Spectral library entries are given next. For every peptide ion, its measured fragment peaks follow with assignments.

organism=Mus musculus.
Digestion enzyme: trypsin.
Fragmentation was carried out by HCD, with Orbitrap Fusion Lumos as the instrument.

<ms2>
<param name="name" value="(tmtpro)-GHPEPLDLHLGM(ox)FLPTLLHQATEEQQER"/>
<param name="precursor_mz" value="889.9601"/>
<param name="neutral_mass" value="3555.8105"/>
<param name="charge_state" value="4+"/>
<mz>104.1070 110.0714 120.0809 136.0756 155.0929 175.1190 178.2584 181.0975 199.1077 223.1556 230.1138 230.1708 234.1242 249.1242 251.1506 254.1503 257.1247 266.1251 305.2151 312.1929 326.1715 352.1339 362.2369 363.1991 406.2625 411.7266 451.3205 457.2321 466.7424 471.3004 499.2953 508.3430 525.7820 540.2837 560.2797 560.8060 576.3138 579.9772 582.3264 602.3227 610.7721 611.3487 628.2852 634.3577 636.8548 637.3878 650.8525 689.3227 707.3983 717.3380 725.3908 735.4036 758.4187 766.4244 774.8892 781.8936 809.4266 830.4182 831.4255 832.4197 840.4270 840.9257 853.4636 873.4481 882.9550 908.0007 919.4133 932.4769 939.5021 940.4482 950.4953 967.5168 972.5188 990.4507 998.0479 1013.9929 1016.5203 1020.4417 1021.4442 1030.0460 1033.9329 1039.0444 1041.0294 1050.5498 1059.5258 1070.5277 1073.0278 1097.5728 1101.4871 1118.5072 1120.6189 1163.6388 1166.1025 1172.6310 1221.6433 1255.5649 1301.6824 1368.6425 1369.6565 1679.8420</mz>
<y>14.1 100.0 23.9 9.7 9.5 18.0 80.8 11.1 10.7 15.8 8.8 17.1 9.6 13.3 31.7 12.6 9.5 17.9 8.2 11.3 20.8 15.3 14.3 39.6 23.5 10.2 42.8 9.9 9.2 23.4 80.9 29.7 46.7 8.8 11.2 30.2 8.4 10.2 45.4 15.8 10.3 34.4 25.2 11.6 28.1 8.8 43.9 14.9 13.6 17.9 56.5 14.6 20.3 8.9 9.6 10.1 10.9 10.8 10.9 13.3 17.6 21.6 14.6 40.7 21.2 21.3 42.7 9.5 22.2 35.7 27.5 27.0 32.2 73.1 10.0 18.2 10.0 9.1 11.0 13.8 14.0 8.5 20.1 30.2 12.0 22.7 9.2 13.5 20.5 59.4 17.2 18.9 8.7 17.1 14.8 50.7 9.3 11.0 12.0 23.5</y>
<annotation>"" "imm H" "imm F" "" "" "y1" "" "PT-H2O internal" "PT internal" "LH-CO internal" "" "" "" "" "LH internal" "" "QQ internal" "HQ internal" "intact tag" "LPT internal" "PLD internal" "GM(ox)F internal" "b1" "b4++" "" "b5++" "" "" "" "a2" "b2" "" "b7++" "" "y4" "" "PLDLH internal" "" "b8++" "" "" "" "y10++" "" "" "" "b9++" "y5" "b10++" "" "b4" "" "" "" "" "" "b12++" "" "y14-H2O++" "" "y14++" "y14++ isotope" "" "" "b13++" "" "y7" "" "b14++" "" "" "" "" "y8" "" "" "" "" "" "" "" "" "" "b7" "" "" "" "" "y9-NH3" "y9" "" "b8" "" "" "" "y10" "" "y11" "y11 isotope" "y14"</annotation>
</ms2>
Est. probability: 0.99